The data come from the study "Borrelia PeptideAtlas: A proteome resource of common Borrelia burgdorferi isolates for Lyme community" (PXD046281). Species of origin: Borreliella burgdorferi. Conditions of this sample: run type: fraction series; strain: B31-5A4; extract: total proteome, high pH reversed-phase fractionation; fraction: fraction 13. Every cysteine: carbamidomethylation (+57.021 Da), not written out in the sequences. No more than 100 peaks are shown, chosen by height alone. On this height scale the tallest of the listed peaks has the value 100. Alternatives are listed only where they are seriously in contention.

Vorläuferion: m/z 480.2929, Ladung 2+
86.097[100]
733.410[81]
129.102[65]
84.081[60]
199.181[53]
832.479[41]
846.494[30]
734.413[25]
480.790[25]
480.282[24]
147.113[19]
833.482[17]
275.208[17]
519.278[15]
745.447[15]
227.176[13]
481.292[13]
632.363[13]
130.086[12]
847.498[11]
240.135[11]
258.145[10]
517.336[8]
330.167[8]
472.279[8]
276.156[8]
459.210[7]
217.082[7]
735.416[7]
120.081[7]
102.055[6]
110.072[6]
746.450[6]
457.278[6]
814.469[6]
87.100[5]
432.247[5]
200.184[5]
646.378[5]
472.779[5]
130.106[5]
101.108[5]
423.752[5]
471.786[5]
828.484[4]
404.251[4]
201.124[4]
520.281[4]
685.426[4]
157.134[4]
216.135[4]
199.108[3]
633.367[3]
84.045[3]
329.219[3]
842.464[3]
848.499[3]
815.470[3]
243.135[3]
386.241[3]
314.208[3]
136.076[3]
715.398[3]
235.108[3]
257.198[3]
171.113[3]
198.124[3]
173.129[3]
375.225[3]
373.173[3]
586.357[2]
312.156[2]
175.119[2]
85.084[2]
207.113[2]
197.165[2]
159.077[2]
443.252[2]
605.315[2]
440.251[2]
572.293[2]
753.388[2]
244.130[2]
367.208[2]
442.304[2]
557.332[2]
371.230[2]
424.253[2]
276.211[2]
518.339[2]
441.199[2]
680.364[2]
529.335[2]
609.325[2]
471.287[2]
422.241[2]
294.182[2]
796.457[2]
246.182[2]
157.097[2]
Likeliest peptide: IITN(+0.98)EKLK
ID confidence: probable, 85%
Next best: IITN(+0.98)ELKK [outside chance, 10%]
Molecular formula: C43H78N10O14; Theoretical neutral mass: 958.5699 Da; Mass error: +1.4 ppm; Bond coverage: 6 of 7; Order not fixed by the main ion series: K6-L7
Peak assignments (best match): 84.045 imm. E-H2O | 84.081 imm. K-NH3 | 85.084 imm. K-NH3 isotope | 86.097 imm. L/I | 87.100 imm. L/I isotope | 101.108 imm. K | 102.055 imm. E | 129.102 y1-H2O | 130.086 y1-NH3 | 130.106 y1-H2O isotope | 147.113 y1 | 199.181 a2 | 200.184 a2 isotope | 217.082 internal TN(+0.98) | 227.176 b2 | 240.135 internal EK-H2O | 258.145 internal EK | 312.156 internal ITN(+0.98)-H2O | 330.167 internal ITN(+0.98) | 367.208 y6²⁺ | 371.230 internal EKL | 373.173 internal N(+0.98)EK | 423.752 y7²⁺ | 424.253 y7²⁺ isotope | 443.252 b4 | 459.210 internal ITN(+0.98)E | 471.287 precursor-H2O²⁺ | 517.336 y4 | 518.339 y4 isotope | 572.293 b5 | 632.363 y5 | 633.367 y5 isotope | 715.398 y6-H2O | 733.410 y6 | 734.413 y6 isotope | 735.416 y6 2nd isotope | 828.484 y7-H2O | 846.494 y7 | 847.498 y7 isotope | 848.499 y7 2nd isotope